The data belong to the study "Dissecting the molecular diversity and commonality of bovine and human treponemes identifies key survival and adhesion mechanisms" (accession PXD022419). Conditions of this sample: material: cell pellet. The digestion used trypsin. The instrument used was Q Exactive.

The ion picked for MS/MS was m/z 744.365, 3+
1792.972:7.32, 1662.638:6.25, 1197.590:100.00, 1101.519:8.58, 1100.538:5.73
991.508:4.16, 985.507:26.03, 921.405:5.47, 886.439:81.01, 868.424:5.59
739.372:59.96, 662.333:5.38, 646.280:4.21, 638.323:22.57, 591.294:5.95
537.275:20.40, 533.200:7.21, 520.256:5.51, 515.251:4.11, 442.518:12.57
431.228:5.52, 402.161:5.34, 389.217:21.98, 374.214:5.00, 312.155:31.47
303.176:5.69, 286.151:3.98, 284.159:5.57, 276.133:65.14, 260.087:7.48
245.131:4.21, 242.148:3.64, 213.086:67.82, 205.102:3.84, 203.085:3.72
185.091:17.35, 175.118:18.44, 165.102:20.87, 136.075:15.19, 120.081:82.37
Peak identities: 1197.590 y11, 120.081 imm(F), 886.439 y8, 213.086 internal-PD, 276.133 b2, 739.372 y7, 312.155 internal-PDV, 985.507 y9, 638.323 y6, 389.217 b3, 537.275 y5, 175.118 y1, 185.091 internal-PD-CO, 136.075 imm(Y), 260.087 internal-SGD, 591.294 b5, 1100.538 y10, 303.176 y3, 868.424 y8-H2O, 520.256 b4, 921.405 b9, 662.333 b6, 374.214 y4, 245.131 internal-IM, 286.151 y3-NH3, 203.085 internal-MA, 242.148 internal-QI
Best candidate: FQIMAASGDIPDVFTTYAGAR, probability 99%
Elemental formula: C100H151N25O31S
Cleavages seen: 16 of 20
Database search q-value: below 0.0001
From protein: Multiple sugar transport system substrate-binding protein (HMPREF9195_01391, A0AA87NRL8)
Neutral mass: 2230.073 Da
Residues the ladder does not order: F1-Q2, S7-D9, G19-A20